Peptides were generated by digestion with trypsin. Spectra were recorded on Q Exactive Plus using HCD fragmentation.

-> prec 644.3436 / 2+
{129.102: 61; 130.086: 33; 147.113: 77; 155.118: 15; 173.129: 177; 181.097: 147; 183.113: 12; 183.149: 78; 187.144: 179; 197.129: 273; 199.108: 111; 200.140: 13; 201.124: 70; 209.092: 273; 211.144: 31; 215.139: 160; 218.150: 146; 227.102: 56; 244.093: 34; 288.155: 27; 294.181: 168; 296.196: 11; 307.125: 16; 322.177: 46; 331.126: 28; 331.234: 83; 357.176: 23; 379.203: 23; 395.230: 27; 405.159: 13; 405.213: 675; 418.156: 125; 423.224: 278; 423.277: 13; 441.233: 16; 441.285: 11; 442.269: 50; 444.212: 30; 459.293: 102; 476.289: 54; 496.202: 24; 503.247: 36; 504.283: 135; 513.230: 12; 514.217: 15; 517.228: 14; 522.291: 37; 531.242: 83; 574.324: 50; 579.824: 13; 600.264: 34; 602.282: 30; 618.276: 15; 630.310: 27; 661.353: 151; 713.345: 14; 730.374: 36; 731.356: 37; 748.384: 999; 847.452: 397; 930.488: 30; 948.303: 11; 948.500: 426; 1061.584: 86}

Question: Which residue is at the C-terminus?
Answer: K, lysine.

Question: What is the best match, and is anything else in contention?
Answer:
1. EPITVSSDQIAK | 99%

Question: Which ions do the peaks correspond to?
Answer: 129.102 is y1-H2O; 130.086 is y1-NH3; 147.113 is y1; 183.149 is internal PI-CO; 187.144 is internal IT-CO; 197.129 is internal IT-H2O; 199.108 is a2; 200.140 is y2-H2O; 201.124 is y2-NH3; 209.092 is b2-H2O; 211.144 is internal PI; 215.139 is internal IT; 218.150 is y2; 227.102 is b2; 244.093 is internal DQ; 288.155 is internal TVS; 322.177 is b3-H2O; 331.126 is internal SDQ; 331.234 is y3; 357.176 is internal DQI; 418.156 is internal SSDQ; 423.224 is b4-H2O; 441.233 is b4; 441.285 is y4-H2O; 442.269 is y4-NH3; 444.212 is internal SDQI; 459.293 is y4; 522.291 is b5-H2O; 574.324 is y5; 579.824 is y11^2; 661.353 is y6; 730.374 is y7-H2O; 731.356 is y7-NH3; 748.384 is y7; 847.452 is y8; 930.488 is y9-H2O; 948.500 is y9; 1061.584 is y10

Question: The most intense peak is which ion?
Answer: The identity of the m/z 748.384 peak is y7: the last 7 residues (SSDQIAK), charge 1+.

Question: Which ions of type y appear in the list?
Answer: y1, y2, y3, y4, y5, y6, y7, y8, y9, y10 and y11.

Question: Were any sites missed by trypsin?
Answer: Zero.

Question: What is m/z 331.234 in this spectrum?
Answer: Identity of m/z 331.234: y3 - the last 3 residues (IAK), charge 1+.